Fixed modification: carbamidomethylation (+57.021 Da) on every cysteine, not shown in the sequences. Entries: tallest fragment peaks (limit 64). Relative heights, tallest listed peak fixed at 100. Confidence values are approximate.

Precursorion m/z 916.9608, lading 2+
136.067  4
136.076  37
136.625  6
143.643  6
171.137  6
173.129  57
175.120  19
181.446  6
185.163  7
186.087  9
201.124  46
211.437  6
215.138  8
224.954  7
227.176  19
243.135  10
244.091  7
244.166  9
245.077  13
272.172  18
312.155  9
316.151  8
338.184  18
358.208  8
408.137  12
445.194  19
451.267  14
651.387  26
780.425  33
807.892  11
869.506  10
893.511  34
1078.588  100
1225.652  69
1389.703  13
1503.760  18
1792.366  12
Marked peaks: y1 +R (175.120) | y2 +Y (338.184) | y3 +L (451.267) | y5 +SL (651.387) | y6 +E (780.425) | y7 +I (893.511) | y9 +GQ (1078.588) | y10 +F (1225.652) | y12 +DY (1503.760) | b2 +SI (201.124) | b4 +ED (445.194) | y13-H2O^2 (807.892) | b3-H2O (312.155) | a2 (173.129) | internal-GQ (186.087) | internal-IE-CO (215.138) | internal-LL (227.176) | internal-IE (243.135) | internal-ED (245.077) | Imm-Y (136.076)
Assignment: SIEDYFGQIESLLYR
Reliability: 99%
Alternatives: none close
Formula: C84H125N19O27; Calculated mass: 1831.8992 Da; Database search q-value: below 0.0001

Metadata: The sample was digested using trypsin. These are HCD spectra.